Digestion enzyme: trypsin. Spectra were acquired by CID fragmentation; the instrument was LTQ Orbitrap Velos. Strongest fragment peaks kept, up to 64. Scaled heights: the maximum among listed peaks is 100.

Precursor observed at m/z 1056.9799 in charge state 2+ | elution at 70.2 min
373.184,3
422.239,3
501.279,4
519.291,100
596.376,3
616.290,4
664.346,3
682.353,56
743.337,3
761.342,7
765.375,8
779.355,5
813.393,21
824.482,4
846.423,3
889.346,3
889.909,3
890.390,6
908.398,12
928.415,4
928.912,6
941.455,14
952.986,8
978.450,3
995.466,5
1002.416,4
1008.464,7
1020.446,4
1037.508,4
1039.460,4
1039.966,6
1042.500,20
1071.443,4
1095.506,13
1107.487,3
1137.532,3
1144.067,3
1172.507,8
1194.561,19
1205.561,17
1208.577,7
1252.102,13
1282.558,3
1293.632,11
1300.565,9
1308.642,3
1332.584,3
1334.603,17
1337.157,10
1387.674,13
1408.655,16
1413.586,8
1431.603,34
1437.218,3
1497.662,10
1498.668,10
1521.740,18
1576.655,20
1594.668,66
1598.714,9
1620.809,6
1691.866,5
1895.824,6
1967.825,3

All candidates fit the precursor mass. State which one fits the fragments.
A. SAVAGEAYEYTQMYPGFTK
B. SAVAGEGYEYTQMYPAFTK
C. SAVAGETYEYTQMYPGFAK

Best fit: C

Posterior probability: 99%
Peak identities: 422.24 -> y(4), 519.29 -> y(5), 682.35 -> y(6), 813.39 -> y(7), 941.46 -> y(8), 1042.50 -> y(9), 1205.56 -> y(10), 1334.60 -> y(11), 1497.66 -> y(12), 1598.71 -> y(13), 928.42 -> y(16)++, 616.29 -> b(7), 779.36 -> b(8), 908.40 -> b(9), 1172.51 -> b(11), 1300.57 -> b(12), 1431.60 -> b(13), 1594.67 -> b(14), 1895.82 -> b(17), 761.34 -> b(8)-H2O, 890.39 -> b(9)-H2O, 1282.56 -> b(12)-H2O, 1413.59 -> b(13)-H2O, 1576.66 -> b(14)-H2O, 373.18 -> internal PGFA, 928.91 -> y(16)++ 13C, 1498.67 -> y(12) 13C